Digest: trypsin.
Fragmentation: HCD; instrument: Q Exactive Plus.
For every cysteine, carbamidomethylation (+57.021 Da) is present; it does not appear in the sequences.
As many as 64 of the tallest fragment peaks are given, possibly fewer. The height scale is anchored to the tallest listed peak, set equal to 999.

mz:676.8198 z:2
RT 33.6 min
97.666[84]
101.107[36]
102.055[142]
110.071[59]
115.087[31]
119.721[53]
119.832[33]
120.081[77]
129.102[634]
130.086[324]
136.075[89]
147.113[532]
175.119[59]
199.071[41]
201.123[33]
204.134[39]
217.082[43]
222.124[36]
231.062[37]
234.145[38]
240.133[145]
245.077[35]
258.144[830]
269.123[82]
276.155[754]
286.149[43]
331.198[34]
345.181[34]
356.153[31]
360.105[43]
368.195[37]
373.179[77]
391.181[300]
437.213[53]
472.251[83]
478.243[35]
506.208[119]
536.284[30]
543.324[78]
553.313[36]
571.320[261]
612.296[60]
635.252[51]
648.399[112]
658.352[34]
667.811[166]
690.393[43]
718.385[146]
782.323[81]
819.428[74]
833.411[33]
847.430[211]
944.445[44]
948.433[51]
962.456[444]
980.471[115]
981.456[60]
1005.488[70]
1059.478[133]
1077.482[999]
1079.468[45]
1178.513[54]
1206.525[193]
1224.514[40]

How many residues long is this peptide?
Its length is 11 residues.

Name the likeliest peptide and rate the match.
- ERSVVFEN[Deamidated]N[Deamidated]EK | 99%

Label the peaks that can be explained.
101.107 = immonium K | 102.055 = a1 | 120.081 = immonium F | 129.102 = y1-H2O | 130.086 = y1-NH3 | 147.113 = y1 | 217.082 = int. EN[Deamidated]-CO | 231.062 = int. N[Deamidated]N[Deamidated] | 245.077 = int. EN[Deamidated] | 258.144 = y2-H2O | 269.123 = b2-NH3 | 276.155 = y2 | 286.149 = b2 | 356.153 = b3-NH3 | 360.105 = int. EN[Deamidated]N[Deamidated] | 373.179 = b3 | 391.181 = y3 | 472.251 = b4 | 506.208 = y4 | 543.324 = a5 | 553.313 = b5-H2O | 571.320 = b5 | 612.296 = y10++ | 635.252 = y5 | 667.811 = parent-H2O++ | 690.393 = a6 | 718.385 = b6 | 782.323 = y6 | 847.430 = b7 | 944.445 = b8-H2O | 962.456 = b8 | 1059.478 = b9-H2O | 1077.482 = b9 | 1206.525 = b10

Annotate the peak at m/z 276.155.
The ion at m/z 276.155 is y2, corresponding to the last 2 residues (EK), charge 1+.